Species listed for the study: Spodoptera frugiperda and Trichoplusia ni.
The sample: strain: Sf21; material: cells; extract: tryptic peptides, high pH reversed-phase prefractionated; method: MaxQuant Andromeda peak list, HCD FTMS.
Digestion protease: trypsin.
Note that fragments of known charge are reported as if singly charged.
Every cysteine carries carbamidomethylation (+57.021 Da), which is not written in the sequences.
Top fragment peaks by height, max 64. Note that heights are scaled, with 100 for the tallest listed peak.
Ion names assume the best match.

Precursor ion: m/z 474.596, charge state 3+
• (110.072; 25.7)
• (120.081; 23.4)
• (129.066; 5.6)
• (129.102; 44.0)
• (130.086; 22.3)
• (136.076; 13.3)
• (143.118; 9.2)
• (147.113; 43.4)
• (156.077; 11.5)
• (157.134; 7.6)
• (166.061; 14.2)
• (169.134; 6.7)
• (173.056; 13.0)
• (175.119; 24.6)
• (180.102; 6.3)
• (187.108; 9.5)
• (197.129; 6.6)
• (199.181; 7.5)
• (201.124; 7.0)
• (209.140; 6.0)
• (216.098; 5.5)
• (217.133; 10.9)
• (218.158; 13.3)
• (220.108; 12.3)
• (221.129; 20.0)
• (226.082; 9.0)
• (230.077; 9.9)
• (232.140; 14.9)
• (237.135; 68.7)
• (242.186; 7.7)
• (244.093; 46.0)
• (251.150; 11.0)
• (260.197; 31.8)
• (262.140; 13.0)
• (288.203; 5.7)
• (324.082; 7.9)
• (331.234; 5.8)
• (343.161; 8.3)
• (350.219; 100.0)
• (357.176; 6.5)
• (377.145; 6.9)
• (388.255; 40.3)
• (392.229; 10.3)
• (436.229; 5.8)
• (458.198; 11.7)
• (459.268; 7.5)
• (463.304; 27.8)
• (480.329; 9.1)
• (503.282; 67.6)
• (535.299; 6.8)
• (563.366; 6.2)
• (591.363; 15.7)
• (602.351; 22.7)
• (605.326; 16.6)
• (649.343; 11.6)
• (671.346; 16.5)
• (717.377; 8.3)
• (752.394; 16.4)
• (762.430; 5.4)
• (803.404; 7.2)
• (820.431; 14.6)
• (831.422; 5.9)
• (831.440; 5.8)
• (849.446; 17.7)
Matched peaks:
y1+	147.113
y2+	260.197
y3+	331.234
y4+	388.255
y5+	503.282
y6+	602.351
y7+	717.377
y8+	831.422
b2+	237.135
b3+	350.219
b4+	463.304
b5+	591.363
b7+	820.431
y1-H2O+	129.102
y1-NH3+	130.086
y2-H2O+	242.186
b7-NH3+	803.404
a2+	209.140
a5+	563.366
internal GA	129.066
internal DG	173.056
internal ND	230.077
internal DGA	244.093
internal HL	251.150
internal VDGA	343.161
internal DGAL	357.176
H immonium	110.072
Rank 1: VHLLQNDVDGALK (prob. 99%)
PTMs: none; Calculated mass: 1420.7674 Da; Matched intensity: 62%; Backbone bonds with an ion: 11 of 12; Protein's organism: Spodoptera frugiperda; Neutral mass: 1420.766 Da